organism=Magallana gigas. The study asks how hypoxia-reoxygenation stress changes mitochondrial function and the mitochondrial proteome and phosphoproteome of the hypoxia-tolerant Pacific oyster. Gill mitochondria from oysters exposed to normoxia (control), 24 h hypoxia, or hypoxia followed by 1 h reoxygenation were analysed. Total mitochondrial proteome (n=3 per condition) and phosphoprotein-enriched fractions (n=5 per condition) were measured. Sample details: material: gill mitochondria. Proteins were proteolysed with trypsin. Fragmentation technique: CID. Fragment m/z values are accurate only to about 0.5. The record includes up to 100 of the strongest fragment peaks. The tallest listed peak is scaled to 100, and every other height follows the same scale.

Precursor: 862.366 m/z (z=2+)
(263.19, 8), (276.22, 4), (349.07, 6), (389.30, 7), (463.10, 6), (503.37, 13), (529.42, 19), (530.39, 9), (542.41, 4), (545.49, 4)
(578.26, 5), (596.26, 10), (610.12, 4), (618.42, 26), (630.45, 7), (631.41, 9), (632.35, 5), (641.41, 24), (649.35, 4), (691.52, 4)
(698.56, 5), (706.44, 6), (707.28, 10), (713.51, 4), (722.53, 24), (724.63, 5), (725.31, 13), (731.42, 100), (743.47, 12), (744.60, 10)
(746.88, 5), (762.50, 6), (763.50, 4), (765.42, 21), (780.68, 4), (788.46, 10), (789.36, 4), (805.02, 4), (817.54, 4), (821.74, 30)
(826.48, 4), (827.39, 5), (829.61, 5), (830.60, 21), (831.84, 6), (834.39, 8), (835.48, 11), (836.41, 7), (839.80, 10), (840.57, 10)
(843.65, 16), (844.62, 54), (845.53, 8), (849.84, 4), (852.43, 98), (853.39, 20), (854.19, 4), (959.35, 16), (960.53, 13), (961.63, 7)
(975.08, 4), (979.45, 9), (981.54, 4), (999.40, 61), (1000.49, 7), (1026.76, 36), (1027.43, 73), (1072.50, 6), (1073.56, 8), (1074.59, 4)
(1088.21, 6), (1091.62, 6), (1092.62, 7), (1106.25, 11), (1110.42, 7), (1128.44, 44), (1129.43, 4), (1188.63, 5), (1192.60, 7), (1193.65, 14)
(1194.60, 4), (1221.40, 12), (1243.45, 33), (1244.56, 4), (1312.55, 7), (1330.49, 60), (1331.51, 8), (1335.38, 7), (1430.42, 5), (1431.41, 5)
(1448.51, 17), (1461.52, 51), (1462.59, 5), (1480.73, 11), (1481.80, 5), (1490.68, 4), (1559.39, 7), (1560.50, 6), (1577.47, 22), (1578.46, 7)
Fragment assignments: 263.19 -> b2 | 276.22 -> y2 | 389.30 -> y3 | 463.10 -> b4-H2O | 503.37 -> y4 | 578.26 -> b5-H2O | 596.26 -> b5 | 618.42 -> y5 | 707.28 -> b6-H2O | 725.31 -> b6 | 731.42 -> y12²⁺ | 765.42 -> y6 | 834.39 -> y7-H2O | 852.43 -> y7 | 959.35 -> b8 | 999.40 -> y8 | 1000.49 -> y8 13C | 1106.25 -> b9 | 1110.42 -> y9-H2O | 1128.44 -> y9 | 1129.43 -> y9 13C | 1221.40 -> b10 | 1243.45 -> y10 | 1244.56 -> y10 13C | 1312.55 -> y11-H2O | 1330.49 -> y11 | 1331.51 -> y11 13C | 1335.38 -> b11 | 1448.51 -> b12 | 1461.52 -> y12 | 1462.59 -> y12 13C | 1577.47 -> b13 | 1578.46 -> b13 13C
First choice: YVMSDEFSM(+15.99)DNLEK [secure, 99%]
Calculated mass: 1722.7117 Da
Matched intensity: 51%
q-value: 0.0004
Stretches of unproven order: Y1-V2